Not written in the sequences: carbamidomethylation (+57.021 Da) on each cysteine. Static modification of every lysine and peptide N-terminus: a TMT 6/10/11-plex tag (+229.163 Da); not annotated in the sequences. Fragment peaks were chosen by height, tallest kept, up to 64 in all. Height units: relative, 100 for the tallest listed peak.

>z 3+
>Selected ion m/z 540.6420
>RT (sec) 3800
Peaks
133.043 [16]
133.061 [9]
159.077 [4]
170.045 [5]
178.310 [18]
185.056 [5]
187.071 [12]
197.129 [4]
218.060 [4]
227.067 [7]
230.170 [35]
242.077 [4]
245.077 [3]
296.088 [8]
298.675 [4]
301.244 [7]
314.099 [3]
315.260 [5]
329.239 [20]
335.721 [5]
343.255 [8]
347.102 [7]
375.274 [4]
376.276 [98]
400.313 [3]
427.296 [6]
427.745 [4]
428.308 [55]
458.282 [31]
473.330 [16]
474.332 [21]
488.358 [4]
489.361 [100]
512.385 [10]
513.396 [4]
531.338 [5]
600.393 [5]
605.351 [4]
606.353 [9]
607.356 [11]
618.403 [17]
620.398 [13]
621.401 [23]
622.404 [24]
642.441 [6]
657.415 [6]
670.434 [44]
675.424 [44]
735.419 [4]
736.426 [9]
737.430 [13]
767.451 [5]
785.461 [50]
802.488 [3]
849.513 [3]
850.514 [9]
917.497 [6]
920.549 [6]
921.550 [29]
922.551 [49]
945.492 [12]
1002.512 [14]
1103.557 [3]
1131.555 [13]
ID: VVIEDCGELK
Chance of being right: 99%
Other possibilities: none found
Modified residues: only the fixed ones
Molecular formula: C65[13C]8H124N14[15N]2O22S
Intensity explained: 61%
Neutral mass: 1618.904 Da
Order not fixed by the main ion series: I3-E4
Peak labels:
489.36	y(2)
376.28	y(1)
428.31	b(2)
785.46	b(5)
670.43	b(4)
675.42	y(4)
230.17	whole tag
329.24	b(1)
618.40	y(3)
133.04	C(cam) immonium
1002.51	b(7)
1131.56	b(8)
945.49	b(6)
187.07	internal GE
227.07	internal ED-H2O
301.24	a(1)
347.10	internal CGE
917.50	a(6)
642.44	a(4)
657.42	y(4)-H2O
600.39	y(3)-H2O
767.45	b(5)-H2O
513.40	a(3)
159.08	internal GE-CO
218.06	internal CG
1103.56	a(8)
245.08	internal ED
400.31	a(2)

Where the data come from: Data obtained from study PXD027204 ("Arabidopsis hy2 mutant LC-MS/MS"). Species sampled: Arabidopsis thaliana. Seedlings lysed in urea/SDS buffer, FASP digestion, TMT6 labelling, offline pre-fractionation on Ultimate 3000, nano-LC-MS/MS on Orbitrap Fusion Lumos with EASY-nLC; Proteome Discoverer 2.1 and Scaffold Q+. Recorded for this sample: strain: Col-4; material: seedlings; genotype: wild type; medium: half-strength Murashige and Skoog, 1% sucrose, agar; fraction: 5. Protease: trypsin. The instrument in this experiment was Orbitrap Fusion Lumos; ions were fragmented by HCD.